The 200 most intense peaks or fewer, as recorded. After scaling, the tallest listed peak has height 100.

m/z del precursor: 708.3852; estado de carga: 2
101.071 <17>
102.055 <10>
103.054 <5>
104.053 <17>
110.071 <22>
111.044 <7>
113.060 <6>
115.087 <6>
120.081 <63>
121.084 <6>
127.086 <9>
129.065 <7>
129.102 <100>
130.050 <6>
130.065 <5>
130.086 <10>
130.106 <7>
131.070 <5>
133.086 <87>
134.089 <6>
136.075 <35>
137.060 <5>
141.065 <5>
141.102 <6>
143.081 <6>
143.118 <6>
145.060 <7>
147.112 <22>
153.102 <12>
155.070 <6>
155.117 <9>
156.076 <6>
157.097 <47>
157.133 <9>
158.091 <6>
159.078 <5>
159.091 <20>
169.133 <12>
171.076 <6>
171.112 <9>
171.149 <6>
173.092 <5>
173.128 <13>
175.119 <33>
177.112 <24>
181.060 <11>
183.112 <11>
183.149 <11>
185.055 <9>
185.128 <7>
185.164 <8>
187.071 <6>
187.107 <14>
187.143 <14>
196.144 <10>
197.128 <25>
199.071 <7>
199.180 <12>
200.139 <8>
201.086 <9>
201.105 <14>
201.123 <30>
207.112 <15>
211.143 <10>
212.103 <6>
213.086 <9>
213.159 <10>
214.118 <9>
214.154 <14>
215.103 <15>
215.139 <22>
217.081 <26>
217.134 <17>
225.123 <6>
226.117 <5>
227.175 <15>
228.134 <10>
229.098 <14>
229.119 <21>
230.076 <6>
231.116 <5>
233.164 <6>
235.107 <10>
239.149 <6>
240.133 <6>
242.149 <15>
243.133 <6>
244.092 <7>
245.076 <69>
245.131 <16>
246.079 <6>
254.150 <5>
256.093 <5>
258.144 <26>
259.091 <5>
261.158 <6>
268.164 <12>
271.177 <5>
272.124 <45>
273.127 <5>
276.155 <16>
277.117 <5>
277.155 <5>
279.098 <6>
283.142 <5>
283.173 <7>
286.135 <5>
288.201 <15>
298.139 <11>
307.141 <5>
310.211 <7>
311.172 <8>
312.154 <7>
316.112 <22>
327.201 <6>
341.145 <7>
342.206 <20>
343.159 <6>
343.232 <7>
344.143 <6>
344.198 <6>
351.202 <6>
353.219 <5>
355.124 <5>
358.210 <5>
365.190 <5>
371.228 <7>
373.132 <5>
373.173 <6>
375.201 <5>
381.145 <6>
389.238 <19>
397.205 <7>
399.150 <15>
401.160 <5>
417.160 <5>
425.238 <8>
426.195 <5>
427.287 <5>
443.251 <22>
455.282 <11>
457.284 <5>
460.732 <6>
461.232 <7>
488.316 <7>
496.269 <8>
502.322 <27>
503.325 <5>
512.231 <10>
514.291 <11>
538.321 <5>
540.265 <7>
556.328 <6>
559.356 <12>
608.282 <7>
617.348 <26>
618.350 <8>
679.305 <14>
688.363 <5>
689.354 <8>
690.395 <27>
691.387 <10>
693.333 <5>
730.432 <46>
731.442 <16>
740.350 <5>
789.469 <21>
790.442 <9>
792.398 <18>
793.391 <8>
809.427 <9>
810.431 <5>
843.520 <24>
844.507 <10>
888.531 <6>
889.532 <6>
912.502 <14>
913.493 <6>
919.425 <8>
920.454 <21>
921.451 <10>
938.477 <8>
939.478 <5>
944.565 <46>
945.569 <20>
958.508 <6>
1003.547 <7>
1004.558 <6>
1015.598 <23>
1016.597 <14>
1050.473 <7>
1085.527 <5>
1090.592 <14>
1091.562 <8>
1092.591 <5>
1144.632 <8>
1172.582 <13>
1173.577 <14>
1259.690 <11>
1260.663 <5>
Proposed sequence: GVDEATIIDILT(fo)K
Certainty: 90%
Modifications: formylation on T12 | Elemental formula: C62H106N14O23 | Matched intensity: 26% | Cleavages seen: 11 of 12 | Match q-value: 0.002 | Source protein: Annexin A1 (ANXA1, P04083) | Organism: Homo sapiens | Order not fixed by the main ion series: G1-V2
Assignments: y1 +K 147.112, y2 +T(fo) 276.155, y3 +L 389.238, y4 +I 502.322, y5 +D 617.348, y6 +I 730.432, y7 +I 843.520, y8 +T 944.565, y9 +A 1015.598, b2 +GV 157.097, b3 +D 272.124, y1-NH3 130.086, y2-H2O 258.144, y3-H2O 371.228, a2 129.102, internal-DEA 316.112, internal-VDE 344.143, internal-DEAT 417.160, internal-TIID 443.251, internal-IIDI 455.282, Imm-E 102.055, b3 M+1 273.127, y2 M+1 277.155, y4 M+1 503.325, y5 M+1 618.350, y6 M+1 731.442, y8 M+1 945.569, y9 M+1 1016.597

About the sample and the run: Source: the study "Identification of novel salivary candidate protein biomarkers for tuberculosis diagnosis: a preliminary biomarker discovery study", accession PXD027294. Sampled organism(s): Homo sapiens. Conditions of this sample: material: saliva. Digested with trypsin. MS/MS on Q Exactive, fragmentation by HCD.